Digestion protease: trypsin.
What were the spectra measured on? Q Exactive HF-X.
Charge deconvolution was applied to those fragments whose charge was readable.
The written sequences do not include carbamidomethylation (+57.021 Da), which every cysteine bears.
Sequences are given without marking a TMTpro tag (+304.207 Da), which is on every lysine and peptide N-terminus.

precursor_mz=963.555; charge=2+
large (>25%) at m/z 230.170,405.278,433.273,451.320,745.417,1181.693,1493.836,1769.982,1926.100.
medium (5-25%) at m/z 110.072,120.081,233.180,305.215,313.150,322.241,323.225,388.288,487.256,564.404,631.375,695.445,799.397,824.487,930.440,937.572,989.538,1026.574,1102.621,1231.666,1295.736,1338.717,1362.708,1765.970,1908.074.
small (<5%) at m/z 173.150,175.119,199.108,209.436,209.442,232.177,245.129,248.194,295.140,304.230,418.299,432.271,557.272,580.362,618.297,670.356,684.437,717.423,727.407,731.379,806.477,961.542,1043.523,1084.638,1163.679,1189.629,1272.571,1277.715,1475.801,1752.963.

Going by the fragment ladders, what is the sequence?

The neutral mass of the precursor (m/z 963.555, 2+) is 1925.095 Da.

y ions in order from the C-terminus, measured from water plus a proton (19.018):
y1 451.320: +432.302 = K(+304.21)
y2 564.404: +113.084 = L/I
y3 695.445: +131.041 = M
y4 824.487: +129.042 = E
y5 937.572: +113.085 = L/I
y6 1084.638: +147.066 = F
y7 1181.693: +97.055 = P
y8 1295.736: +114.043 = N
y10 1493.836: +198.100 = possibly P + T (order not shown)
From the last y ion up to MH+: 432.27 = Q with the terminal +304.21

b ions in order from the N-terminus, measured from a proton (1.007):
b1 433.273: +432.266 = Q with the terminal +304.21
b3 631.375: +198.102 = possibly P + T (order not shown)
b4 745.417: +114.042 = N
b6 989.538: +244.121 = possibly F + P, or L/I + M (order not shown)
b7 1102.621: +113.083 = L/I
b8 1231.666: +129.045 = E
b9 1362.708: +131.042 = M
b10 1475.801: +113.093 = L/I
MH+ less water exceeds the last b ion by 432.29, corresponding to K(+304.21)

Result: Q{198.102}NPFLEMLK, incomplete where a mass is shown. Leu and Ile weigh the same, so both are written L.

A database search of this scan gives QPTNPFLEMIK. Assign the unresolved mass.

198.102: PT, 198.100 by calculation
The peptide's calculated mass is 1925.094 Da.

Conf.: high, 99%
Peak labels:
imm. F: 120.081
internal PT: 199.108
internal PF: 245.129
internal PTN-H2O: 295.140
intact tag: 305.215
internal PTN: 313.150
a(1): 405.278
b(1): 433.273
y(1): 451.320
internal PFLE: 487.256
internal PTNPF: 557.272
y(2): 564.404
internal PFLEM: 618.297
b(3): 631.375
internal PTNPFL: 670.356
y(3): 695.445
a(4): 717.423
b(4)-H2O: 727.407
internal PFLEMI: 731.379
b(4): 745.417
y(4)-H2O: 806.477
y(4): 824.487
y(5): 937.572
a(6): 961.542
b(6): 989.538
y(6): 1084.638
b(7): 1102.621
y(7)-H2O: 1163.679
y(7): 1181.693
b(8): 1231.666
y(8)-H2O: 1277.715
y(8): 1295.736
b(9): 1362.708
b(10): 1475.801
y(10): 1493.836
p: 1926.100